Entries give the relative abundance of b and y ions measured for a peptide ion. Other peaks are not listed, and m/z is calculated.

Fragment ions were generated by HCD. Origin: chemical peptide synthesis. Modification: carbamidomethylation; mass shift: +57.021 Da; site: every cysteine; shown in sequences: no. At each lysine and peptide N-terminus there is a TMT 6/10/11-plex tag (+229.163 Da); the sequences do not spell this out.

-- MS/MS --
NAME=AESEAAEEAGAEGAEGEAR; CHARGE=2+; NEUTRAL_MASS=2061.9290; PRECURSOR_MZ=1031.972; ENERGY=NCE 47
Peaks
175.119	909 y(1)
246.156	999 y(2)
301.207	839 b(1)
375.199	60 y(3)
430.250	779 b(2)
432.220	450 y(4)
517.282	430 b(3)
561.263	70 y(5)
632.300	60 y(6)
646.325	859 b(4)
689.321	360 y(7)
717.362	679 b(5)
788.399	420 b(6)
818.364	50 y(8)
917.441	290 b(7)
946.422	60 y(10)
1017.460	90 y(11)
1046.484	150 b(8)
1117.521	40 b(9)
1146.502	70 y(12)
1174.542	50 b(10)
1417.619	30 y(15)

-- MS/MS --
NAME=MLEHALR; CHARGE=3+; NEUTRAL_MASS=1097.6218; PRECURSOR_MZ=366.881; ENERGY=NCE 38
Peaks
175.119	929 y(1)
248.653	290 y(4)++
288.203	300 y(2)
359.240	999 y(3)
370.702	80 b(4)++
474.295	659 b(2)
496.299	300 y(4)
603.337	440 b(3)
625.342	80 y(5)
738.426	70 y(6)

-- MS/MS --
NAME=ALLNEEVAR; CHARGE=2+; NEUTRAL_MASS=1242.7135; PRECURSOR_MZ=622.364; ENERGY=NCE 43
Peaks
175.119	999 y(1)
246.156	170 y(2)
301.207	749 b(1)
345.224	380 y(3)
414.291	749 b(2)
474.267	300 y(4)
527.375	480 b(3)
603.310	80 y(5)
641.418	519 b(4)
717.353	130 y(6)
770.461	490 b(5)
830.437	180 y(7)
899.504	460 b(6)
943.521	160 y(8)
998.572	60 b(7)

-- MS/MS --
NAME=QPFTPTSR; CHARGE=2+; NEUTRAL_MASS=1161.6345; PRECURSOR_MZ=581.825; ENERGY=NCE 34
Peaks
175.119	300 y(1)
262.151	20 y(2)
358.229	999 b(1)
455.282	20 b(2)
460.251	80 y(4)
561.299	60 y(5)
602.350	80 b(3)
703.398	240 b(4)
708.367	30 y(6)
805.420	829 y(7)
901.498	40 b(6)
988.530	50 b(7)

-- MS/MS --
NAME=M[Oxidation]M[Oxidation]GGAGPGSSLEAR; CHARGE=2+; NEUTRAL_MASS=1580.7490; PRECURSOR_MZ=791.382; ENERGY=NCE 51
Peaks
175.119	959 y(1)
246.156	999 y(2)
375.199	60 y(3)
377.206	50 b(1)
488.283	130 y(4)
575.315	210 y(5)
662.347	50 y(6)
709.321	20 b(5)
719.368	50 y(7)
816.421	120 y(8)
873.442	100 y(9)
944.480	60 y(10)
1001.501	70 y(11)
1058.522	180 y(12)

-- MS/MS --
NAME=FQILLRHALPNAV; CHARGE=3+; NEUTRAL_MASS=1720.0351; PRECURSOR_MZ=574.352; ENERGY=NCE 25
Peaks
118.086	20 y(1)
189.123	50 y(2)
400.219	220 y(4)
500.829	10 b(6)++
513.303	20 y(5)
569.358	70 b(7)++
604.877	140 b(8)++
618.381	10 b(3)
661.419	999 b(9)++
766.967	150 b(11)++
802.485	90 b(12)++

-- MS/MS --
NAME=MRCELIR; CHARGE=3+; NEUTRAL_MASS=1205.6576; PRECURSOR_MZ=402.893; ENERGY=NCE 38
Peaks
175.119	959 y(1)
201.147	20 y(3)++
259.160	190 b(2)++
288.203	360 y(2)
339.175	90 b(3)++
361.211	200 b(1)
401.287	480 y(3)
403.696	999 b(4)++
423.734	50 y(6)++
460.238	290 b(5)++
517.312	50 b(2)
530.330	220 y(4)
690.360	230 y(5)
806.385	40 b(4)
919.469	30 b(5)

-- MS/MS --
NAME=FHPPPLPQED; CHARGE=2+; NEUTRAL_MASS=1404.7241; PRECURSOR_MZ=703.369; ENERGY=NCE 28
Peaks
134.045	10 y(1)
263.087	10 y(2)
377.239	100 b(1)
391.146	20 y(3)
459.774	250 b(6)++
488.199	809 y(4)
508.300	50 b(7)++
514.298	999 b(2)
572.329	260 b(8)++
601.283	20 y(5)
611.350	90 b(3)
636.851	300 b(9)++
698.336	50 y(6)
708.403	10 b(4)
795.388	90 y(7)
892.441	440 y(8)
918.540	669 b(6)
1143.651	20 b(8)